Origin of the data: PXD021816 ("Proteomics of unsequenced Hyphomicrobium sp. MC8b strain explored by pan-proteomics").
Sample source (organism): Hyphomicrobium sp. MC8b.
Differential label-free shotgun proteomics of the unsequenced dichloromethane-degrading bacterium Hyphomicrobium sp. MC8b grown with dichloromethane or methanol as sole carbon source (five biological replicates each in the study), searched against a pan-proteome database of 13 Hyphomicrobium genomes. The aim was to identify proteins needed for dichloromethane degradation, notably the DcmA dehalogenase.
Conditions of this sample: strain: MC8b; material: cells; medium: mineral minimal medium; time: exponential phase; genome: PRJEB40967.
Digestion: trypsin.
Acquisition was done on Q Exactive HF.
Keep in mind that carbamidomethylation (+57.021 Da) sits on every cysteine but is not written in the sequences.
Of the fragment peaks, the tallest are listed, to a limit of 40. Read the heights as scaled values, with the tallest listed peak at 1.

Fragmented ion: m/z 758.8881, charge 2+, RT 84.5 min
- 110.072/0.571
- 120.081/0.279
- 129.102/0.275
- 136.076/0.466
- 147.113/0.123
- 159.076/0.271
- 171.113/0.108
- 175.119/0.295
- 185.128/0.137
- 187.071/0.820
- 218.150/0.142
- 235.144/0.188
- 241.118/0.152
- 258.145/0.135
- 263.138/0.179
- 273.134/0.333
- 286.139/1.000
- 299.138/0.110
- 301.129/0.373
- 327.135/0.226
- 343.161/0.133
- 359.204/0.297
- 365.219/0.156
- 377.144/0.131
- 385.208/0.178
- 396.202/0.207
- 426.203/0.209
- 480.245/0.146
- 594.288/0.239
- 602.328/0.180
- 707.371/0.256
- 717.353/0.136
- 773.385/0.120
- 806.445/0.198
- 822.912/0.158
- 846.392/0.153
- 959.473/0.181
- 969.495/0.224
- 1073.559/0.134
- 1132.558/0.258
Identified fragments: 147.113: y1 +K, 218.150: y2 +A, 365.219: y3 +F, 480.245: y4 +D, 594.288: y5 +N, 707.371: y6 +L, 806.445: y7 +V, 1132.558: y9 +YY, 187.071: b2 +DA, 286.139: b3 +V, 385.208: b4 +V, 129.102: y1-H2O, 159.076: a2, 258.145: a3, 171.113: int. AV, 235.144: int. VY-CO, 263.138: int. VY, 299.138: int. YY-CO, 327.135: int. YY, 343.161: int. LND, 377.144: int. NDF, 426.203: int. VYY, 120.081: imm F, 136.076: imm Y
Best candidate: DAVVYYVLNDFAK (99%)
Modified residues: none; Calculated monoisotopic mass: 1515.7609 Da; Precursor error: +0.5 ppm; Bond coverage: 10 of 12; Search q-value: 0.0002; Protein: Peptidyl-tRNA hydrolase (pth, N0B795); Residues the ladder does not order: D1-A2